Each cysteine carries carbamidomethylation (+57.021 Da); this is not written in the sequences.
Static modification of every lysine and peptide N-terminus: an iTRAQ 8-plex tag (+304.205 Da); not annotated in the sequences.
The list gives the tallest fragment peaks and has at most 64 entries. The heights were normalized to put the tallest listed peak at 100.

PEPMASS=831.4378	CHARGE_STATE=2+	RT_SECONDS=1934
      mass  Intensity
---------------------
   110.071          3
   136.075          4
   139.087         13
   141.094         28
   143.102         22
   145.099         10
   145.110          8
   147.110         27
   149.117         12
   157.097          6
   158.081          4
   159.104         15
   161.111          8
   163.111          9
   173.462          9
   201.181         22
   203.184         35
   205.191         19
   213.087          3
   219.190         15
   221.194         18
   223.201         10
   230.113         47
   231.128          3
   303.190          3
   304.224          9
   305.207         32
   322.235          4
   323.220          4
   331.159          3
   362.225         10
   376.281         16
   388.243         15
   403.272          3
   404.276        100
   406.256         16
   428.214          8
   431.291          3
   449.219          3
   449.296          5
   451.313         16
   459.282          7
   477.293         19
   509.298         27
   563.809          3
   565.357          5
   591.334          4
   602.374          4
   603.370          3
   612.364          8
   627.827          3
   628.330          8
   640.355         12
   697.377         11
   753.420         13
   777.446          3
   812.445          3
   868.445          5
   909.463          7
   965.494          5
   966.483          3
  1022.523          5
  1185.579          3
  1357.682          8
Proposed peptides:
1. TAYGPN(+0.98)GMNK: very strong
Mods: deamidation on N6
Calculated monoisotopic mass: 1660.8704 Da
Precursor mass error: -5.6 ppm
Explained intensity: 19%
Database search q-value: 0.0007
Neutral mass: 1660.861 Da
Order taken from the database: none
Fragment assignments: imm(Y) = 136.08, b_1 = 406.26, a_2 = 449.30, y_1 = 451.31, b_2-H2O = 459.28, b_2 = 477.29, y_2 = 565.36, a_3 = 612.36, b_3 = 640.36, b_4 = 697.38, y_4 = 753.42, y_5 = 868.45, b_6 = 909.46, y_6 = 965.49, b_7 = 966.48, y_7 = 1022.52, y_8 = 1185.58

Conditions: The material is from Sus scrofa domesticus. Enzymatic digestion was performed using trypsin. Fragment spectra were generated by HCD and measured on Orbitrap Fusion.